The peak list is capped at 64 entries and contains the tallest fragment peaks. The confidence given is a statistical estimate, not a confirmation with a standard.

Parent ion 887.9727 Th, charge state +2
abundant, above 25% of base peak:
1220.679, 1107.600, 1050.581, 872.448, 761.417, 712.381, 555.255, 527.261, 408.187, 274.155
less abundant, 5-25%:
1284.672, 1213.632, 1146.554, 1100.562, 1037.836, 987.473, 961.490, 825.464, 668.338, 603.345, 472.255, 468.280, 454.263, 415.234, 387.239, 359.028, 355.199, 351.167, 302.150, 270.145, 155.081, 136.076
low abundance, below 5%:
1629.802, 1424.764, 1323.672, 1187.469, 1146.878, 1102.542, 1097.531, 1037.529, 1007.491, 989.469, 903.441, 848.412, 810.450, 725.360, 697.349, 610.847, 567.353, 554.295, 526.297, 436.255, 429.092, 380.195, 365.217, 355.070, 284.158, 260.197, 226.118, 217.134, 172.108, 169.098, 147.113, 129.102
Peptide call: (pyro)-QAAPGFIGPQLPSHMIK
Estimated probability: 99%
Modifications: cyclisation to pyroglutamate on the N-terminus
Chemical formula: C82H127N21O21S
Species: Homo sapiens
Measured neutral mass: 1773.931 Da
Order taken from the database: Q1-A3, P9-Q10, P12-M15
Peak identities: 129.102 is y1-H2O; 147.113 is y1; 155.081 is a2; 169.098 is AP internal; 226.118 is a3; 260.197 is y2; 302.150 is PGF internal; 351.167 is b4; 380.195 is a5; 408.187 is b5; 415.234 is PGFI internal; 436.255 is PQLP internal; 472.255 is PGFIG internal; 527.261 is a6; 554.295 is y10(2+); 555.255 is b6; 610.847 is y11(2+); 668.338 is b7; 712.381 is y6; 725.360 is b8; 761.417 is y14(2+); 825.464 is y7; 1050.581 is y9; 1107.600 is y10; 1220.679 is y11; 1424.764 is y13

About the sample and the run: The sample material stems from Homo sapiens. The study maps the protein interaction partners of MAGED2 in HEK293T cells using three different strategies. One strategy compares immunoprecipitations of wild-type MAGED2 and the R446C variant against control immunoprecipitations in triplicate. Sample details: strain: HEK293T; material: cells. Cleaved with trypsin. Fragment ions were generated by HCD.